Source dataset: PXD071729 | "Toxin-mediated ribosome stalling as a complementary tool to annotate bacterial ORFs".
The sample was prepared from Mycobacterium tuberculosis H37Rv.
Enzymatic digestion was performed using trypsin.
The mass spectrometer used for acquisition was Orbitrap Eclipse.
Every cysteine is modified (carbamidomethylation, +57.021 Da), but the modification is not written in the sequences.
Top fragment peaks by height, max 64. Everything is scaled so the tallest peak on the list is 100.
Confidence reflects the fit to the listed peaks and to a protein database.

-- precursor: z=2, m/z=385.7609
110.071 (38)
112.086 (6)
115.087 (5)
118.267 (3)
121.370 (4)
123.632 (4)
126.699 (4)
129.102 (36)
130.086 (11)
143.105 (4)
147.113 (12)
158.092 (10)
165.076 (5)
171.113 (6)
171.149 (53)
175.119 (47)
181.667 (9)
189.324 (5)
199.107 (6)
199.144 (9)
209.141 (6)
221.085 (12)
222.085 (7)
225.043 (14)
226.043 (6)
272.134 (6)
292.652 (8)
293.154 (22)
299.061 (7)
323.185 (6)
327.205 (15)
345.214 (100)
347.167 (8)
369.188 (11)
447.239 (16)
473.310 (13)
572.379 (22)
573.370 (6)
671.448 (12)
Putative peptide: VVVKPTK, 0.99
Monoisotopic mass: 769.5062 Da | Precursor mass error: +1.4 ppm | Backbone bonds with an ion: 5 of 6 | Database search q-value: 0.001 | From protein: UvrABC system protein B (uvrB, P9WFC7) | Species: Mycobacterium tuberculosis | Observed mass: 769.507 Da | Order not shown by the fragments: P5-T6
Interpreted peaks: y(1) = 147.11; y(3) = 345.21; y(4) = 473.31; y(5) = 572.38; y(6) = 671.45; b(2) = 199.14; y(1)-H2O = 129.10; y(1)-NH3 = 130.09; y(3)-H2O = 327.21; a(2) = 171.15; PT-CO internal = 171.11; PT internal = 199.11